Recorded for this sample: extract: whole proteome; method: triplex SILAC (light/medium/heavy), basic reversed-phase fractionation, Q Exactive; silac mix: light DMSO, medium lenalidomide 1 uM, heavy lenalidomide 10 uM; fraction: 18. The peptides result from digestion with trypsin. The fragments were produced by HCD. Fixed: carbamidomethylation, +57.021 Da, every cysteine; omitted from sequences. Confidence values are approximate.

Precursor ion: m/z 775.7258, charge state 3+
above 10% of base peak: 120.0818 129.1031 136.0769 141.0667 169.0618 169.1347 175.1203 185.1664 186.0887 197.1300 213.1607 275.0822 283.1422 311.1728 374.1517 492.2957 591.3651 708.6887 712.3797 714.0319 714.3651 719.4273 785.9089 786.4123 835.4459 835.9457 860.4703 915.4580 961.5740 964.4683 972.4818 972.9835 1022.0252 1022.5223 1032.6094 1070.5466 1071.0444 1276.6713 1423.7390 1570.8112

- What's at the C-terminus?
  Arginine, symbol R.

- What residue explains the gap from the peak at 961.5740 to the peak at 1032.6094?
  Gap of 71.0354 observed, consistent with residue mass 71.0371 for alanine (A).

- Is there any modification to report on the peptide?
  Nope.

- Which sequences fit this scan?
  1. ANPVNCVFFDEANKQVFAVR - 99%

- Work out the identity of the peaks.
  120.0818 imm F, 169.0618 b2-NH3, 169.1347 int. PV-CO, 175.1203 y1, 186.0887 b2, 197.1300 int. PV, 275.0822 int. NC, 283.1422 b3, 311.1728 int. NPV, 374.1517 int. VNC, 492.2957 y4, 591.3651 y5, 712.3797 y12^2+, 714.0319 y18^3+, 714.3651 y18^3+ isotope, 719.4273 y6, 785.9089 y13^2+, 786.4123 y13^2+ isotope, 835.4459 y14^2+, 835.9457 y14^2+ isotope, 915.4580 y15^2+, 961.5740 y8, 972.4818 y16^2+, 972.9835 y16^2+ isotope, 1022.0252 y17^2+, 1022.5223 y17^2+ isotope, 1032.6094 y9, 1070.5466 y18^2+, 1071.0444 y18^2+ isotope, 1276.6713 y11, 1423.7390 y12, 1570.8112 y13